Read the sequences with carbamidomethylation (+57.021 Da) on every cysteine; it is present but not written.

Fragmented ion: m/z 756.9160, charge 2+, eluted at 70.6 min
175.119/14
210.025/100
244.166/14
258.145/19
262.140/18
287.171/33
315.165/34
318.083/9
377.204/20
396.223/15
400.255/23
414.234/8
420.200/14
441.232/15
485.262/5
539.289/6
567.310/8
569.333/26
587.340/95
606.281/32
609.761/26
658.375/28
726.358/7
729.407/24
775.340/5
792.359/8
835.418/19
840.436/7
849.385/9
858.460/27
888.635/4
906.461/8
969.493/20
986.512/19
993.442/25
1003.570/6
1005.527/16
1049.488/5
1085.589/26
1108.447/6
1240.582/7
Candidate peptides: {"IGSGLVQEAAP(+15.99)LVDK": 0.60}
Neutral mass: 1511.817 Da
Fragment assignments: 258.15 is b3; 262.14 is y2; 287.17 is a4; 315.17 is b4; 441.23 is internal P(+15.99)LVD; 569.33 is y5-H2O; 587.34 is y5; 658.38 is y6; 729.41 is y7; 840.44 is y8-H2O; 858.46 is y8; 969.49 is y9-NH3; 986.51 is y9; 1085.59 is y10

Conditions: Organism of origin: Salmo salar. Sample conditions: material: blood plasma. Digestion enzyme: trypsin. The peptides were measured on Q Exactive.